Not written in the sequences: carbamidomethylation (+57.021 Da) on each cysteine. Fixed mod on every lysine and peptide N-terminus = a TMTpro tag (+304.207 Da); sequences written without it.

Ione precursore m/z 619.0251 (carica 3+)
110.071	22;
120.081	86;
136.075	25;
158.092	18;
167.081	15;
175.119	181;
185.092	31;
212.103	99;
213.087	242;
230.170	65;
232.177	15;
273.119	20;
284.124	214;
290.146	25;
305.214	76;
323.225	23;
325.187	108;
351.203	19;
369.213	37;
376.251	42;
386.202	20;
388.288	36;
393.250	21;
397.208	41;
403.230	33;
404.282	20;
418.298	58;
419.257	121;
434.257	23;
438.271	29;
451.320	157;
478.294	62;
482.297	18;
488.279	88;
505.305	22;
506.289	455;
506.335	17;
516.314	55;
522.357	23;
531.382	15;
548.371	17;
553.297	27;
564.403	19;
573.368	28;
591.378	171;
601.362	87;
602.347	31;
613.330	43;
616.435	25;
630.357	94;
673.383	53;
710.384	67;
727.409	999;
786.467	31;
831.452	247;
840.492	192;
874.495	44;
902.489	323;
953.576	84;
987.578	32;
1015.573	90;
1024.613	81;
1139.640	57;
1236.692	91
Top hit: NSLPDALLPNLLDR
Confidence in the match: very high
PTMs: only the fixed ones; Molecular formula: C76[13C]7H140N20[15N]2O25; Theoretical neutral mass: 1854.0536 Da; Precursor error: -0.0 ppm; Intensity explained: 83%; Bond coverage: 13 of 13; Protein match: Dedicator of cytokinesis protein 7 (Dock7, Q8R1A4); Protein positions: 200-213; Taxon: Mus musculus; Neutral mass: 1854.053 Da
Annotation: 158.092 y1-NH3, 175.119 y1, 185.092 int PD-CO, 212.103 int PN, 213.087 int PD, 273.119 y2-NH3, 284.124 int PDA, 290.146 y2, 305.214 cleaved tag, 325.187 int LPN, 386.202 y3-NH3, 397.208 int LPDA, 403.230 y3, 419.257 b1, 438.271 int LLPN, 478.294 a2, 488.279 b2-H2O, 506.289 b2, 516.314 y4, 553.297 int PNLLD, 591.378 a3, 601.362 b3-H2O, 602.347 b3-NH3, 613.330 y5-NH3, 630.357 y5, 710.384 y6-NH3, 727.409 y6, 831.452 b5, 840.492 y7, 874.495 a6, 902.489 b6, 953.576 y8, 987.578 a7, 1015.573 b7, 1024.613 y9, 1139.640 y10, 1236.692 y11

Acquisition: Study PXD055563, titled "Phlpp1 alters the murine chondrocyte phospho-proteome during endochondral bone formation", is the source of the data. Sample species: Mus musculus. Sample details: material: chondrocytes; extract: total protein (unenriched); fraction: 09. Enzyme: trypsin. Spectra from Orbitrap Fusion Lumos.